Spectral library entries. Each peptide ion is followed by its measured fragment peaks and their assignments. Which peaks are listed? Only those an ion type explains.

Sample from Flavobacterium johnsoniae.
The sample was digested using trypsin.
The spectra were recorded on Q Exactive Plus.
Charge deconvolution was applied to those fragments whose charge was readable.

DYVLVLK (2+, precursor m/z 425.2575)
72.081 18 imm. V
84.081 8 imm. K-NH3
86.097 34 imm. L/I
88.040 5 a1
129.102 12 y1-H2O
130.087 6 y1-NH3
136.075 17 imm. Y
147.112 16 y1
185.164 6 int. VL-CO
213.159 21 int. VL
242.184 3 y2-H2O
251.102 100 a2
260.196 20 y2
279.098 18 b2
312.228 10 int. VLV
359.265 13 y3
472.347 18 y4
571.417 30 y5
Match confidence: 0.99